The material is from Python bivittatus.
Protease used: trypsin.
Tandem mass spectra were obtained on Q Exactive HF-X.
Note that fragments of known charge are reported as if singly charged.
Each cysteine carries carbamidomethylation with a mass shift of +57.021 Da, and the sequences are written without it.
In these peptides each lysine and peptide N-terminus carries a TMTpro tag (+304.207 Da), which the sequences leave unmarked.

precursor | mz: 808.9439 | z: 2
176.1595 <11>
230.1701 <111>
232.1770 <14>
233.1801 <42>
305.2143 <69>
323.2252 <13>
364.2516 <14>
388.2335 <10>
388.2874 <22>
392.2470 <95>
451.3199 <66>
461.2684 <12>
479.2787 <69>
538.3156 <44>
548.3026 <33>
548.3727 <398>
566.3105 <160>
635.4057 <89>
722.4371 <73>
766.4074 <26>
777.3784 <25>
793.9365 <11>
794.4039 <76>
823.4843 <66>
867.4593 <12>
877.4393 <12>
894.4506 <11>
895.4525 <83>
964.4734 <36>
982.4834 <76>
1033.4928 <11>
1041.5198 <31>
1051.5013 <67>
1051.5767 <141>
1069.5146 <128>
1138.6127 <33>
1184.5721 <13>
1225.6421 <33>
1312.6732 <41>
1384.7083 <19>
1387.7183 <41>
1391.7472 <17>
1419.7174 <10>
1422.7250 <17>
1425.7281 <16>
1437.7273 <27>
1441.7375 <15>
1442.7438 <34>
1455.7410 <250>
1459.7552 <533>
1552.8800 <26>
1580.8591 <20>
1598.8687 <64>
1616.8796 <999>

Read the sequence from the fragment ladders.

The precursor appears at m/z 808.9439 with charge 2+; its neutral mass is 1615.873 Da.

Here is the y series, read from the C-terminus and starting from water plus a proton (19.018):
y1 451.3199: +432.3021 = K(+304.21)
y2 548.3727: +97.0528 = P
y3 635.4057: +87.0330 = S
y4 722.4371: +87.0314 = S
y5 823.4843: +101.0472 = T
y7 1051.5767: +228.0924 = tentatively D + L/I, or E + V, or M + P, or N + N, order unknown
y8 1138.6127: +87.0360 = S
y9 1225.6421: +87.0294 = S
Step from the final y ion to the whole peptide (MH+): 391.24 = S with the terminal +304.21

Here is the b series, read from the N-terminus and starting from a proton (1.007):
b1 392.2470: +391.2397 = S with the terminal +304.21
b2 479.2787: +87.0317 = S
b3 566.3105: +87.0318 = S
b5 794.4039: +228.0934 = tentatively D + L/I, or E + V, or M + P, or N + N, order unknown
b6 895.4525: +101.0486 = T
b7 982.4834: +87.0309 = S
b8 1069.5146: +87.0312 = S
From the end of the b ladder to the whole peptide (MH+, less water): 529.36 = tentatively K(+304.21) + P, order unknown

Putting the steps together: SSS[228.0934]TSSPK. This is not a full sequence.

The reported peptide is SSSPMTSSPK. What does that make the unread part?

- PM: calculated 228.093, observed 228.0934
The peptide's calculated mass is 1615.874 Da.

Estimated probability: 99%
Ion assignments: y(1) +K (451.32) | y(2) +P (548.37) | y(3) +S (635.41) | y(4) +S (722.44) | y(5) +T (823.48) | y(7) +PM (1051.58) | y(8) +S (1138.61) | y(9) +S (1225.64) | b(1) +S (392.25) | b(2) +S (479.28) | b(3) +S (566.31) | b(5) +PM (794.40) | b(6) +T (895.45) | b(7) +S (982.48) | b(8) +S (1069.51) | b(2)-18 (461.27) | b(3)-18 (548.30) | b(6)-18 (877.44) | b(7)-18 (964.47) | b(8)-18 (1051.50) | a(1) (364.25) | a(3) (538.32) | a(5) (766.41) | a(6) (867.46) | a(8) (1041.52) | prec (1616.88) | whole tag (305.21)